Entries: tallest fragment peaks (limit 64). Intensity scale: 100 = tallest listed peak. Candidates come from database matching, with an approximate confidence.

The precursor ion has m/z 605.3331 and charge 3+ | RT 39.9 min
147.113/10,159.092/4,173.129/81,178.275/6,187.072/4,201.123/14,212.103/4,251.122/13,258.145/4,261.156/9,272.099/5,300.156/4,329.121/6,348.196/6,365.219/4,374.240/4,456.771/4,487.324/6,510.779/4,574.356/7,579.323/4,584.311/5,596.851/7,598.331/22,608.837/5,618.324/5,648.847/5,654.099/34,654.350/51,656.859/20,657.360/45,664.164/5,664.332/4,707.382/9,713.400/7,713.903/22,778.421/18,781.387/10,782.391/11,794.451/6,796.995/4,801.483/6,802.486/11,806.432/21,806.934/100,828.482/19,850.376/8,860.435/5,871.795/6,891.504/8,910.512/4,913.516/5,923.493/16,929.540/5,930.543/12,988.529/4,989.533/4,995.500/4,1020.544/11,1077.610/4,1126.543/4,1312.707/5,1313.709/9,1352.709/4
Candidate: (carb)-RVVAEPVELAQEFRK
ID confidence: 65%
Alternatives: none
Precursor neutral mass: 1812.977 Da
Fragment annotation: 147.113 y1 | 348.196 b6++ | 510.779 y8++ | 579.323 y4 | 598.331 b5 | 608.837 y10++ | 707.382 y5 | 778.421 y6 | 794.451 b7 | 891.504 y7 | 923.493 b8 | 1020.544 y8

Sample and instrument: Organisms in this study: Homo sapiens and Mus musculus. The sample: genotype: JMJD5 catalytically dead mutant. Digested with trypsin. MS/MS on Orbitrap Fusion Lumos, fragmentation by HCD.